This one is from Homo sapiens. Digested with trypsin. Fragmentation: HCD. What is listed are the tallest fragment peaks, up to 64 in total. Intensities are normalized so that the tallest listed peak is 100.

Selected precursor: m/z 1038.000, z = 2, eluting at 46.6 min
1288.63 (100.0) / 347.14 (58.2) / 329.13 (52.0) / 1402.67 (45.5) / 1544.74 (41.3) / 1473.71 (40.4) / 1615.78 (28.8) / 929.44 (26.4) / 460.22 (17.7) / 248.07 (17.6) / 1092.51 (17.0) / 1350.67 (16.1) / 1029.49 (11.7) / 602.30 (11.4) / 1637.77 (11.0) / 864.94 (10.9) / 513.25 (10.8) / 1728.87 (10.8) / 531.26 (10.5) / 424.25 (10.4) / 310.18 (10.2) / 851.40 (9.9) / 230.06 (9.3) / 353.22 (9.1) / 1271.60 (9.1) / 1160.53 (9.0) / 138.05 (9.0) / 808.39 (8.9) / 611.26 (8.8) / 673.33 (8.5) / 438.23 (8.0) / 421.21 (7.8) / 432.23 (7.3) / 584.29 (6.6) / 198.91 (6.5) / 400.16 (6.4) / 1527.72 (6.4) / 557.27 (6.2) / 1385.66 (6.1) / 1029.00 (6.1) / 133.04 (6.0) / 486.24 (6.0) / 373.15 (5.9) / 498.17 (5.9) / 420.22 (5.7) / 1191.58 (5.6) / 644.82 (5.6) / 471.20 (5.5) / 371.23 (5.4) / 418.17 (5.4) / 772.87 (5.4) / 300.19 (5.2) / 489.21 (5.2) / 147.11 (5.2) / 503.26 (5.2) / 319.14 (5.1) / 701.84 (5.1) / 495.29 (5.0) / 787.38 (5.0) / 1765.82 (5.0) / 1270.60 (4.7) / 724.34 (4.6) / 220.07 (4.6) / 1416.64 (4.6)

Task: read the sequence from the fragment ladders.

Neutral mass 2073.985 Da (precursor m/z 1038.000, 2+).

We read the y series from the C-terminus, starting from water plus a proton (19.018):
y1 147.11: +128.09 = K
y2 310.18: +163.07 = Y
y3 438.23: +128.05 = Q
y? 929.44: +491.21 = a gap (residues unknown)
y? 1092.51: +163.07 = Y
y? 1191.58: +99.07 = V
y? 1288.63: +97.05 = P
y? 1402.67: +114.04 = N
y? 1473.71: +71.04 = A
y? 1544.74: +71.03 = A
y? 1615.78: +71.04 = A
y? 1728.87: +113.09 = L/I
Step from the last y ion to MH+: 346.12 = a gap that fits C(+57.02) + W (order open)

From a start of one proton (1.007), the b ions read from the N-terminal end:
b2 248.07: +247.06 = a gap that fits C(+57.02) + S (order open)
b3 347.14: +99.07 = V
b4 460.22: +113.08 = L/I
b5 531.26: +71.04 = A
b6 602.30: +71.04 = A
b7 673.33: +71.03 = A
b8 787.38: +114.05 = N
b? 1637.77: +850.39 = a gap (residues unknown)
b? 1765.82: +128.05 = Q
Step from the last b ion to MH+ less water: 291.16 = a gap that fits K + Y (order open)

Putting the steps together: (247.06 Da)VLAAANPVY(491.21 Da)QYK. This is not a full sequence. I and L are not distinguished.

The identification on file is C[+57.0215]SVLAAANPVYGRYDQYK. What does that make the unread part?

247.06 = C[+57.0215]S (calculated 247.063)
491.21 = GRYD (calculated 491.213)
Peptide mass: 2073.994 Da (calculated).

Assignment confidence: high
Annotation:
- y10, 1288.63
- b3, 347.14
- b3-H2O, 329.13
- y11, 1402.67
- y13, 1544.74
- y12, 1473.71
- y14, 1615.78
- y7, 929.44
- b4, 460.22
- b2, 248.07
- y8, 1092.51
- precursor-NH3 2+, 1029.49
- b6, 602.30
- b15, 1637.77
- y15 2+, 864.94
- b5-H2O, 513.25
- y15, 1728.87
- b5, 531.26
- y2, 310.18
- b2-H2O, 230.06
- y10-NH3, 1271.60
- y14 2+, 808.39
- b7, 673.33
- y3, 438.23
- y3-NH3, 421.21
- a4, 432.23
- b6-H2O, 584.29
- y13-NH3, 1527.72
- precursor-H2O 2+, 1029.00
- a1, 133.04
- y3-H2O, 420.22
- y9, 1191.58
- y10 2+, 644.82
- internal-SVLA, 371.23
- y13 2+, 772.87
- internal-SVL, 300.19
- y1, 147.11
- a5, 503.26
- a3, 319.14
- y11 2+, 701.84
- b8, 787.38
- b16, 1765.82
- a2, 220.07